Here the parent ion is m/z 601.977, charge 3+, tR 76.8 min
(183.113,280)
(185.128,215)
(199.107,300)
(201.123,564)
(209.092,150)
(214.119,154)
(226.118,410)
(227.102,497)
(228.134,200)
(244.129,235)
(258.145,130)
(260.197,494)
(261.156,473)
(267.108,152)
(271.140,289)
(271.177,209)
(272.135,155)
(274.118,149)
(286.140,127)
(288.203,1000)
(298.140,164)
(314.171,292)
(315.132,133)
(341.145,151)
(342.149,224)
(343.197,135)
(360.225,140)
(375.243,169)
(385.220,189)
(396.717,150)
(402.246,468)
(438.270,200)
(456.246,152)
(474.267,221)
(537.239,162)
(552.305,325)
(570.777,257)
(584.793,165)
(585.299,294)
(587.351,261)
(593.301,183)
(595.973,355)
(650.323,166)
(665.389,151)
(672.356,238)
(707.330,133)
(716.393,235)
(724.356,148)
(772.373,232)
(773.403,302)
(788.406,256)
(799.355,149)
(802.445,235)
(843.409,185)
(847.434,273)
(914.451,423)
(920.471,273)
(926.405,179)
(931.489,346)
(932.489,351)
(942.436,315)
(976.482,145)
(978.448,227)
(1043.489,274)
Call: EVKVDKEEMELNVNK
Confidence in the match: 0.99
Other contenders: none in contention
Calculated monoisotopic mass: 1802.9084 Da
Bonds covered: 9 of 14
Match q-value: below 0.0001
Precursor neutral mass: 1802.909 Da
Stretches of unproven order: E1-V2, V4-E7, N14-K15
Fragment ions: 201.12 a(2), 244.13 y(2)-NH3, 261.16 y(2), 343.20 y(3)-NH3, 360.23 y(3), 438.27 b(4)-H2O, 456.25 internal ELNV, 474.27 y(4), 587.35 y(5), 595.97 prec-H2O^3+, 716.39 y(6), 724.36 y(12)^2+, 788.41 y(13)^2+, 847.43 y(7), 976.48 y(8)
Likely co-fragmented peptide: NGVEHIYEIK/2 at m/z 601.31, with 260.20 y(2), 271.14 b(3), 537.24 b(5), 552.31 y(4), 650.32 b(6), 665.39 y(5), 802.45 y(6), 931.49 y(7), 942.44 b(8)

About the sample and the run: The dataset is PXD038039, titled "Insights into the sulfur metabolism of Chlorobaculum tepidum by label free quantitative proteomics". Sampled organism(s): Chlorobaculum tepidum TLS. The digestion used trypsin. The method of fragmentation was HCD.